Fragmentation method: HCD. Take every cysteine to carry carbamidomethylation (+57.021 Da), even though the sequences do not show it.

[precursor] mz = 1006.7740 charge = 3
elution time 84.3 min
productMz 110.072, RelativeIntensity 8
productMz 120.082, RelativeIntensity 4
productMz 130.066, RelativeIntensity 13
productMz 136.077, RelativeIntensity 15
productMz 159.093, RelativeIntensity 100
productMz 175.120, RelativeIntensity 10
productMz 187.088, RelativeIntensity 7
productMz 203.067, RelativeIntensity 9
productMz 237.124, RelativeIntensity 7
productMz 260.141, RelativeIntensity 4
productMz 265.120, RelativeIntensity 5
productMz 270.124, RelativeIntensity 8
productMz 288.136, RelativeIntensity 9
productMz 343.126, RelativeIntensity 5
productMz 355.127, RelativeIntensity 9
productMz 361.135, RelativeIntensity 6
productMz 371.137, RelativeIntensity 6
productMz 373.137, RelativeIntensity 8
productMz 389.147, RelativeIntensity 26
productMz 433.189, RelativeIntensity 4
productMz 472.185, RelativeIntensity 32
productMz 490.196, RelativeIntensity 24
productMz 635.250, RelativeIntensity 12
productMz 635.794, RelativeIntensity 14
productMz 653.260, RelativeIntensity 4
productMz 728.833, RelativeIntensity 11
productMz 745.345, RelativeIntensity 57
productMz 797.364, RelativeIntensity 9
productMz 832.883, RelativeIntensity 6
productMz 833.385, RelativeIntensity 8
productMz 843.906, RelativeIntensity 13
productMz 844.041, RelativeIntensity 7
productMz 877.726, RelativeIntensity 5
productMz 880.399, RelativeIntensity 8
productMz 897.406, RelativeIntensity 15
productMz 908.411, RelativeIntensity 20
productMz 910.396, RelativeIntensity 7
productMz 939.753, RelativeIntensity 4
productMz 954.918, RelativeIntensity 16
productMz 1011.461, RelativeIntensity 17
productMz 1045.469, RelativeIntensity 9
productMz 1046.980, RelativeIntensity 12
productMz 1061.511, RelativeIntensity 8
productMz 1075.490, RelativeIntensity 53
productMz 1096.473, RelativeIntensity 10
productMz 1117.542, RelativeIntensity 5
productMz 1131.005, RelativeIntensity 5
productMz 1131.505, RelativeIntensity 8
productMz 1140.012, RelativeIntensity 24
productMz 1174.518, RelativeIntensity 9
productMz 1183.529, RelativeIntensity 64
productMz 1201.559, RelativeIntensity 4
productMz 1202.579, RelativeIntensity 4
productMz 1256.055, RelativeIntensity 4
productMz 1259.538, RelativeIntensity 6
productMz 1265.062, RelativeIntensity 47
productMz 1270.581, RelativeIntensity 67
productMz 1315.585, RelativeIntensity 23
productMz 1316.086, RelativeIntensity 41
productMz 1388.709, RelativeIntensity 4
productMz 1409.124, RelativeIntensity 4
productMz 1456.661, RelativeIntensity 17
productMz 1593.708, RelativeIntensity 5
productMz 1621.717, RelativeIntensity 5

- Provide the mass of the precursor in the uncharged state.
  Result 3017.300 Da; calc: (m/z − 1.00728) × 3.

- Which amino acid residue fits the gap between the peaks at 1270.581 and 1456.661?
  The difference is 186.080, which corresponds to tryptophan (W), residue mass 186.079.

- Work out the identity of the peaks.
  175.120 (y1 +R), 745.345 (y7), 908.411 (y8 +Y), 1045.469 (y9 +H), 1270.581 (y11 +PQ), 635.794 (y11++), 1456.661 (y12 +W), 728.833 (y12++), 1593.708 (y13 +H), 797.364 (y13++), 832.883 (y14++ +A), 897.406 (y15++ +E), 954.918 (y16++ +D), 1011.461 (y17++ +L), 1046.980 (y18++ +A), 1075.490 (y19++ +G), 1140.012 (y20++ +E), 1183.529 (y21++ +S), 1265.062 (y22++ +Y), 1315.585 (y23++ +T), 203.067 (b2 +SD), 389.147 (b3 +W), 490.196 (b4 +T), 653.260 (b5 +Y), 1131.005 (y20-H2O++), 1131.505 (y20-NH3++), 1174.518 (y21-H2O++), 1256.055 (y22-H2O++), 371.137 (b3-H2O), 472.185 (b4-H2O), 635.250 (b5-H2O), 237.124 (internal TY-CO), 260.141 (internal WT-CO), 265.120 (internal TY), 270.124 (internal WT-H2O), 288.136 (internal WT), 110.072 (imm(H)), 136.077 (imm(Y)), 159.093 (imm(W)), 833.385 (y14++ isotope), 1316.086 (y23++ isotope)

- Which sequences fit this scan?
    SDWTYSEGALDEAHWPQHYPACGGQR, 99%

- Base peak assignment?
  What appears at m/z 159.093 is imm(W), namely the immonium ion of tryptophan.

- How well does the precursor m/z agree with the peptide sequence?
  The calculated m/z comes out at 1006.7668, for an error of +7.1 ppm.

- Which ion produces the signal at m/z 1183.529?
  The peak at m/z 1183.529 is y21++: the last 21 residues (SEGALDEAHWPQHYPACGGQR), charge 2+.

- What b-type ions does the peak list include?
  b2, b3, b4 and b5.